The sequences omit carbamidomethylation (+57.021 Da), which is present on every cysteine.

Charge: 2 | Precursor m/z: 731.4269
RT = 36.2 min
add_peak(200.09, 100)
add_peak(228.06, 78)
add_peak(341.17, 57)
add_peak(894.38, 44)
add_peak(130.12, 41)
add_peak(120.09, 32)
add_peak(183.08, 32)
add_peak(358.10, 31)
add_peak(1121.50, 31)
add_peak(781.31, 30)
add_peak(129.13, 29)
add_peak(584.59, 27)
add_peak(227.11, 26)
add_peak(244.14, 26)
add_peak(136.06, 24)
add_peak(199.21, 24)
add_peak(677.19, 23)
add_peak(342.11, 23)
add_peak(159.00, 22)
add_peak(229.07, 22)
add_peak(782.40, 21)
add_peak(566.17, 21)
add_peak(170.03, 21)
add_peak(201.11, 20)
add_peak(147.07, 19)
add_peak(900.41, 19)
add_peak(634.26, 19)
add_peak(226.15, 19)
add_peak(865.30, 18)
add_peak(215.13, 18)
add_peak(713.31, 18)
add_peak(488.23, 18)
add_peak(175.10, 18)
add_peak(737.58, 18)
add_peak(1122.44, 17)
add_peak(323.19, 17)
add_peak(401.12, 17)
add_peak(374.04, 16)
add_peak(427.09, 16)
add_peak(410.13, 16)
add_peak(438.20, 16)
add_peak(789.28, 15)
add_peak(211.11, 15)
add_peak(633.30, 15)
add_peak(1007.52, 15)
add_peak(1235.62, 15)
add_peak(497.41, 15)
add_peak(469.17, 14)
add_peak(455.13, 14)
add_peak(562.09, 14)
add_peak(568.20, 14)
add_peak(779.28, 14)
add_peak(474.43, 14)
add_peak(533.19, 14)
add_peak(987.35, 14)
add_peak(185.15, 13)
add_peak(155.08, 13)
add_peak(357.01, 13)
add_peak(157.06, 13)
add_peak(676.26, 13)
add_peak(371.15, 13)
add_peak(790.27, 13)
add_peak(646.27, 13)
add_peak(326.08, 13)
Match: NLLNILFIYNPK (almost certain)
Formula: C71H112N16O17
Error: +0.1 ppm
Explained intensity: 45%
Measured neutral mass: 1460.839 Da
Ions assigned: 200.09 (a2), 228.06 (b2), 341.17 (b3), 894.38 (y7), 120.09 (F immonium), 358.10 (y3), 1121.50 (y9), 781.31 (y6), 244.14 (y2), 136.06 (Y immonium), 147.07 (y1), 634.26 (y5), 226.15 (y2-18), 1122.44 (y9 iso1), 323.19 (b3-18), 427.09 (a4), 438.20 (b4-17), 211.11 (b2-17), 1007.52 (y8), 455.13 (b4), 568.20 (b5)

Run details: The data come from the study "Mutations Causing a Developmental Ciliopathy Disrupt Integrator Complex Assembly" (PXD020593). The study's record names Drosophila melanogaster and Homo sapiens. Conditions of this sample: strain: S2. Protein digestion was performed with trypsin. Data acquired on Orbitrap Fusion. Fragment tolerance: 0.5 m/z.